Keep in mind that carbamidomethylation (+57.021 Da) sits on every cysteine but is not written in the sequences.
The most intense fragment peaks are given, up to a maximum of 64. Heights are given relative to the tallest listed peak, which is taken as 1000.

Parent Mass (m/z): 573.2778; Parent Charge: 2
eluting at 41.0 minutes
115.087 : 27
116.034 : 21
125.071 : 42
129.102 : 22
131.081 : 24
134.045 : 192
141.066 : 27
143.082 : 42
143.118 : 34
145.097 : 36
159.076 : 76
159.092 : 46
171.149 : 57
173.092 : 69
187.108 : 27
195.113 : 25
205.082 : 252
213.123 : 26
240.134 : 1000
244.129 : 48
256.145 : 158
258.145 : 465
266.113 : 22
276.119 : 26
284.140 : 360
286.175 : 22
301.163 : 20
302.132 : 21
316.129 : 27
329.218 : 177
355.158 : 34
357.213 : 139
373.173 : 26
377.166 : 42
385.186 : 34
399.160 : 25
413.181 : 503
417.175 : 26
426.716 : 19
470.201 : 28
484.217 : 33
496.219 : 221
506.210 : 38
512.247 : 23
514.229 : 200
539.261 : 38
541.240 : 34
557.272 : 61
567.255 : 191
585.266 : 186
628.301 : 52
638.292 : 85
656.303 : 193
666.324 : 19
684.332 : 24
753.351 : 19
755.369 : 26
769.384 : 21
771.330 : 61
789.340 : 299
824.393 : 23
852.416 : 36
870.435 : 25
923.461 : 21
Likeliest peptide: ASVVPWETAAD
Assignment confidence: very high, 99%
Modified residues: none
Precursor error: +0.9 ppm
Explained intensity: 80%
Backbone bonds with an ion: 8 of 10
Source protein: Phosphoethanolamine/phosphocholine phosphatase (PHOSPHO1, Q8TCT1)
Residues: 245-255
Species: Homo sapiens
Residues whose order the peaks leave open: A1-S2, P5-W6
Assignments: [(240.134, "b3-H2O"), (413.181, "internal PWE"), (258.145, "b3"), (284.140, "internal PW"), (789.340, "y7"), (205.082, "y2"), (514.229, "internal PWET"), (656.303, "internal PWETAA"), (134.045, "y1"), (585.266, "internal PWETA"), (329.218, "a4"), (256.145, "internal PW-CO"), (357.213, "b4"), (159.076, "b2"), (173.092, "internal TA"), (771.330, "y7-H2O"), (244.129, "internal TAA"), (159.092, "immonium W"), (143.082, "internal AA"), (377.166, "y4"), (506.210, "y5"), (852.416, "b8-H2O"), (145.097, "internal TA-CO"), (141.066, "b2-H2O"), (115.087, "internal AA-CO"), (187.108, "internal SV"), (316.129, "internal WE"), (276.119, "y3"), (417.175, "internal WET"), (373.173, "internal ETAA"), (870.435, "b8"), (131.081, "a2"), (512.247, "internal VPWE"), (286.175, "internal SVV"), (302.132, "internal ETA"), (116.034, "y1-H2O"), (923.461, "b9-H2O"), (769.384, "b7")]

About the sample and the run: Sample: Homo sapiens. Spectra were acquired by HCD fragmentation.